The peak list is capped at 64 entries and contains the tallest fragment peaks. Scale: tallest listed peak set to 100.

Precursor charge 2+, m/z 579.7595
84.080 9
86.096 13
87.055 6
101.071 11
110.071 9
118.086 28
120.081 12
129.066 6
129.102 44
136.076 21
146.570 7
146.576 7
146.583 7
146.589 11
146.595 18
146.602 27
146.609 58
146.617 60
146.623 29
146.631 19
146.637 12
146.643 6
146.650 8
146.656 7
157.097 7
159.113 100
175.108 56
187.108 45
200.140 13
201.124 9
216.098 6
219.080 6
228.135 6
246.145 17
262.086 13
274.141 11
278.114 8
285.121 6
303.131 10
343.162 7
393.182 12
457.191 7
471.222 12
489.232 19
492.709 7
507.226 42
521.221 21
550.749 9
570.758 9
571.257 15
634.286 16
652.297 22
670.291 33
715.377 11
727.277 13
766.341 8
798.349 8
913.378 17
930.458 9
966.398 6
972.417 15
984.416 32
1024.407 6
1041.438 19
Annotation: imm(N) (87.055) | imm(Q) (101.071) | y1 (118.086) | internal AG (129.066) | imm(Y) (136.076) | y2-H2O (157.097) | a2 (159.113) | y2 (175.108) | b2 (187.108) | internal SQ (216.098) | internal M(+15.99)A (219.080) | y3-H2O (228.135) | y3 (246.145) | internal NM(+15.99) (262.086) | b3 (274.141) | internal YN (278.114) | internal SSQ-H2O (285.121) | internal SSQ (303.131) | b4-H2O (343.162) | y4 (393.182) | b5-H2O (471.222) | b5 (489.232) | y5 (507.226) | p-H2O++ (570.758) | b6-H2O (634.286) | b6 (652.297) | y6 (670.291) | b7 (766.341) | y7 (798.349) | b8 (913.378) | b9-H2O (966.398) | y9 (972.417) | b9 (984.416) | b10-NH3 (1024.407) | b10 (1041.438)
Proposed sequence: SVSSQYNM(+15.99)AGV
ID confidence: 0.99
Mass error: +1.9 ppm
Explained intensity: 58%
Cleavages seen: 9 of 10
Species: Homo sapiens
Precursor neutral mass: 1157.504 Da
Order not shown by the fragments: S1-V2

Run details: The sample material stems from Homo sapiens. Sample details: run type: fraction series; strain: SK-N-MC expressing HLA-A*02:01; material: cells; health: Ewing sarcoma; treatment: interferon gamma; dose: 100 IU/mL; time: 24 h; extract: HLA class I peptides (bb7.2 immunoprecipitation); fraction: 4. The peptides were analyzed without enzymatic digestion. Instrument = Orbitrap Fusion; fragmentation = HCD.